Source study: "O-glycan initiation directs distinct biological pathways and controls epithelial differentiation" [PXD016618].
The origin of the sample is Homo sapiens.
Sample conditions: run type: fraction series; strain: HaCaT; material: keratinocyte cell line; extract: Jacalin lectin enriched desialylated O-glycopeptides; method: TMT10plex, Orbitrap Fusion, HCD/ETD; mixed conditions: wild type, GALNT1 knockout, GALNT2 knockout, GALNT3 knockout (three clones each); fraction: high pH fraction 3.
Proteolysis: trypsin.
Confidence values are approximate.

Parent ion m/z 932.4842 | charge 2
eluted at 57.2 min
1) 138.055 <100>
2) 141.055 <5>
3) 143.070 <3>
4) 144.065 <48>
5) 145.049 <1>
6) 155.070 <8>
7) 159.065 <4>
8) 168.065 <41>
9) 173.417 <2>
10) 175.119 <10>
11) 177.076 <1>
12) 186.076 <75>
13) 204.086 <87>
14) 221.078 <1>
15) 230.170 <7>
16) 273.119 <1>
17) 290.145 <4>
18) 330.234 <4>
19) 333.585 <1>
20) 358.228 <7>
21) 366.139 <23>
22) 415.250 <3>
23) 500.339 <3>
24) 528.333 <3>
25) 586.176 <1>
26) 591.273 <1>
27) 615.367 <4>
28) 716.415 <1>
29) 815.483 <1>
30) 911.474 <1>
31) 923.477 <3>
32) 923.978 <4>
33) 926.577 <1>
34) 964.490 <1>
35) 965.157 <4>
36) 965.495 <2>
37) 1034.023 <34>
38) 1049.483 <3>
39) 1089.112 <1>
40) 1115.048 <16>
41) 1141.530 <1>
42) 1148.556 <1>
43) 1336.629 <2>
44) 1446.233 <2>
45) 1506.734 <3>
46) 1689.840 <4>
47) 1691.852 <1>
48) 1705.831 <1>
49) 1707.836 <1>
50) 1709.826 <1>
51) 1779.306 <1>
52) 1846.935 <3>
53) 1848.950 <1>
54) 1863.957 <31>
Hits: {"[+229.1629]-QGLSTVSNSGLTAEDR": "high, 90%"}
Modified residues: a TMT 6/10/11-plex tag on the N-terminus; Error: +0.1 ppm; Cleavages seen: 9 of 15; Protein match: Galactose-3-O-sulfotransferase 4 (GAL3ST4, Q96RP7); Location: 338-353; Species: Homo sapiens; Observed mass: 1862.954 Da; Order not fixed by the main ion series: S7-L11, T12-E14
Interpreted peaks: y1 = 175.119, y2 = 290.145, y5 = 591.273, y10 = 1049.483, y11 = 1148.556, y13 = 1336.629, y15 = 1506.734, b1 = 358.228, b2 = 415.250, b3 = 528.333, b4 = 615.367, b5 = 716.415, b6 = 815.483, b15 = 1689.840, y2-17 = 273.119, a1 = 330.234, a3 = 500.339, precursor-18^2 = 923.477, precursor-17^2 = 923.978, precursor = 1863.957, cleaved tag = 230.170